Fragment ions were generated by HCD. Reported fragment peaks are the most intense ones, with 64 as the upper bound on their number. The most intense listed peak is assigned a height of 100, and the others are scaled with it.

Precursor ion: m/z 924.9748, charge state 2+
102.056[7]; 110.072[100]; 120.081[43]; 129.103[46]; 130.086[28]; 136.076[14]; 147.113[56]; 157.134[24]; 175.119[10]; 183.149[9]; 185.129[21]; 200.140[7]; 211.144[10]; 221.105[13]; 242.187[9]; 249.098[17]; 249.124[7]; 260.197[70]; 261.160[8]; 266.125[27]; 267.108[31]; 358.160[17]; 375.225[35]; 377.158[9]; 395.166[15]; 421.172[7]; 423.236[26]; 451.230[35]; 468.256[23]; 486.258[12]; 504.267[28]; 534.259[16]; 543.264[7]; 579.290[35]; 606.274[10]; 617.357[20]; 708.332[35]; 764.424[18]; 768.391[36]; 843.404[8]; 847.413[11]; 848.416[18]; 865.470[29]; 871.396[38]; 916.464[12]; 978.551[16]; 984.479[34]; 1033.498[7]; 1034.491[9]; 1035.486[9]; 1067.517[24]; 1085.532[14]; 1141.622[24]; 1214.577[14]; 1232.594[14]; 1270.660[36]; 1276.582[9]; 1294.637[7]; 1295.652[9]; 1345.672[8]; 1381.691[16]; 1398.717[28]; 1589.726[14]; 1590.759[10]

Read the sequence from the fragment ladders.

A precursor at m/z 924.9748 with charge 2+ means a neutral mass of 1847.935 Da.

From the C-terminus, the y series, with water plus one proton (19.018) as its origin:
y1 147.113: +128.095 = K
y2 260.197: +113.084 = L/I
y3 375.225: +115.028 = D
y4 504.267: +129.042 = E
y5 617.357: +113.090 = L/I
y6 764.424: +147.067 = F
y7 865.470: +101.046 = T
y8 978.551: +113.081 = L/I
y9 1141.622: +163.071 = Y
y10 1270.660: +129.038 = E
y11 1398.717: +128.057 = Q
Whole peptide (MH+) minus the last y ion: 450.23 = a gap, left open

b series from the N-terminal end, starting value H+ (1.007):
b2 185.129: +184.122 = a gap consistent with A + L/I
b4 451.230: +266.101 = a gap consistent with E + H
b5 579.290: +128.060 = Q
b6 708.332: +129.042 = E
b7 871.396: +163.064 = Y
b8 984.479: +113.083 = L/I
b9 1085.532: +101.053 = T
b10 1232.594: +147.062 = F
b11 1345.672: +113.078 = L/I

Result: <gap 184.122><gap 266.101>QEYLTFLEDLK, incomplete where a mass is shown. Each L may be isoleucine.

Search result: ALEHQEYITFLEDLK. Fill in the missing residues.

AL accounts for the 184.122 gap (calc. 184.121).
EH accounts for the 266.101 gap (calc. 266.102).
Calculated mass 1847.931 Da; observed 1847.935 Da.

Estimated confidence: secure, 99%
Identified fragments:
immonium E 102.056
immonium H 110.072
immonium F 120.081
y1-H2O 129.103
y1-NH3 130.086
immonium Y 136.076
y1 147.113
a2 157.134
b2 185.129
y2-H2O 242.187
int(EH-H2O) 249.098
int(TF) 249.124
y2 260.197
int(FL) 261.160
int(HQ) 266.125
int(EH) 267.108
int(LED) 358.160
y3 375.225
int(EHQ-H2O) 377.158
int(EHQ) 395.166
int(QEY) 421.172
a4 423.236
b4 451.230
y4-H2O 486.258
y4 504.267
b9-H2O 2+ 534.259
b9 2+ 543.264
b5 579.290
y5 617.357
b6 708.332
y6 764.424
y12 2+ 768.391
b14-NH3 2+ 843.404
y7 865.470
b7 871.396
parent-NH3 2+ 916.464
y8 978.551
b8 984.479
b9-H2O 1067.517
b9 1085.532
y9 1141.622
b10-H2O 1214.577
b10 1232.594
y10 1270.660
b11 1345.672
y11-NH3 1381.691
y11 1398.717